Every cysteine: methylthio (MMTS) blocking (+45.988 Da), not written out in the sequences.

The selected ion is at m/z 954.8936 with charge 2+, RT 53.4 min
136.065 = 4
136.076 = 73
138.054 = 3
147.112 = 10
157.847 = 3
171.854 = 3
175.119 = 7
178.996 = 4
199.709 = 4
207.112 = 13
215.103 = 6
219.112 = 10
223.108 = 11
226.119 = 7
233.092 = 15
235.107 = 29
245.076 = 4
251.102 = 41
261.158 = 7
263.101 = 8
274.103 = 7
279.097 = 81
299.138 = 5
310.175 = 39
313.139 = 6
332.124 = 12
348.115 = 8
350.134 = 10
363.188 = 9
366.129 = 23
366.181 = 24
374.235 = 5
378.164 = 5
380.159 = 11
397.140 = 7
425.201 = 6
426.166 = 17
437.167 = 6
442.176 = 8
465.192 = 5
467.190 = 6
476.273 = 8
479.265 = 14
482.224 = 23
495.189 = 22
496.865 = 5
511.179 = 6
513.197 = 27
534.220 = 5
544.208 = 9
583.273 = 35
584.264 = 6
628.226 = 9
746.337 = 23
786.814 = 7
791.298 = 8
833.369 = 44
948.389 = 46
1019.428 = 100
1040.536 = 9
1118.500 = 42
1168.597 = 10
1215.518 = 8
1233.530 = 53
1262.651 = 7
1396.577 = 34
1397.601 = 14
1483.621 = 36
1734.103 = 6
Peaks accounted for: 147.112 [y1], 310.175 [y2], 425.201 [y3], 482.224 [y4], 583.273 [y5], 746.337 [y6], 833.369 [y7], 948.389 [y8], 1019.428 [y9], 1118.500 [y10], 1233.530 [y11], 1396.577 [y12], 1483.621 [y13], 279.097 [b2], 426.166 [b3], 513.197 [b4], 791.298 [b6], 465.192 [y4-NH3], 1215.518 [y11-H2O], 495.189 [b4-H2O], 251.102 [a2], 207.112 [int. FS-CO], 215.103 [int. DV], 235.107 [int. FS], 263.101 [int. DF], 274.103 [int. ADS], 332.124 [int. DFS-H2O], 350.134 [int. DFS], 366.129 [int. SYD], 378.164 [int. YDV], 437.167 [int. ADSY], 136.076 [imm(Y)]
Peptide: YDFSYDVADSYTGDYK
Conf.: high
Next best: none
Modifications: none | Share of listed intensity explained: 76% | Bond coverage: 14 of 15 | Neutral mass: 1907.773 Da

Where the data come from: The sample under study is from Diaphorina citri. Enzyme: trypsin. Data were collected on Q Exactive.